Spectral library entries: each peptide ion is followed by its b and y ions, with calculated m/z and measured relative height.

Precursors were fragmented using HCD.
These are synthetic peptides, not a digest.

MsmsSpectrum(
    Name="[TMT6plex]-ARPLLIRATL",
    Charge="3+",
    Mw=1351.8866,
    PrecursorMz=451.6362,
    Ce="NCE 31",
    peak_list=[(132.102, 58, "y1"), (229.158, 100, "b2^2+"), (233.150, 21, "y2"), (301.207, 7, "b1"), (334.226, 11, "b4^2+"), (343.732, 5, "y6^2+"), (390.768, 19, "b5^2+"), (400.274, 4, "y7^2+"), (447.310, 28, "b6^2+"), (448.800, 16, "y8^2+"), (457.308, 16, "b2"), (460.288, 23, "y4"), (573.372, 82, "y5"), (686.456, 65, "y6"), (799.540, 11, "y7"), (896.593, 37, "y8")]
)

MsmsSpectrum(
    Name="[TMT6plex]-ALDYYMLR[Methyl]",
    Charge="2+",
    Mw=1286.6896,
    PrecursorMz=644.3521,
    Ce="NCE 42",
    peak_list=[(189.135, 100, "y1"), (301.207, 41, "b1"), (302.219, 11, "y2"), (414.291, 14, "b2"), (433.259, 4, "y3"), (529.318, 91, "b3"), (596.323, 4, "y4"), (692.382, 52, "b4"), (759.386, 30, "y5"), (855.445, 30, "b5"), (874.413, 3, "y6"), (986.485, 7, "b6"), (987.497, 9, "y7"), (1099.570, 1, "b7")]
)

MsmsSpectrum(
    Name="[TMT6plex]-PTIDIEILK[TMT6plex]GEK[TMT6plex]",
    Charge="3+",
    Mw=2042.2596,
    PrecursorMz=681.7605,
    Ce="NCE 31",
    peak_list=[(376.276, 34, "y1"), (428.271, 9, "b2"), (460.302, 20, "y4^2+"), (505.318, 7, "y2"), (516.845, 19, "y5^2+"), (541.355, 9, "b3"), (562.340, 49, "y3"), (573.387, 42, "y6^2+"), (637.908, 12, "y7^2+"), (656.382, 67, "b4"), (694.450, 100, "y8^2+"), (741.471, 52, "b9^2+"), (751.963, 27, "y9^2+"), (769.466, 12, "b5"), (769.982, 9, "b10^2+"), (808.505, 13, "y10^2+"), (834.503, 26, "b11^2+"), (859.029, 17, "y11^2+"), (898.508, 37, "b6"), (919.598, 13, "y4"), (1011.592, 16, "b7"), (1032.682, 8, "y5"), (1124.676, 8, "b8"), (1145.766, 3, "y6"), (1502.919, 4, "y9")]
)

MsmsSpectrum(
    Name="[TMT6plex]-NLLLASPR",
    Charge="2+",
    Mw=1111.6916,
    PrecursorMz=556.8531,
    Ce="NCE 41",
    peak_list=[(175.119, 27, "y1"), (272.172, 29, "y2"), (344.213, 55, "b1"), (359.204, 10, "y3"), (385.250, 3, "y7^2+"), (430.241, 12, "y4"), (457.297, 68, "b2"), (543.325, 18, "y5"), (570.381, 100, "b3"), (656.409, 21, "y6"), (683.465, 68, "b4"), (754.502, 40, "b5"), (769.493, 19, "y7"), (841.534, 16, "b6")]
)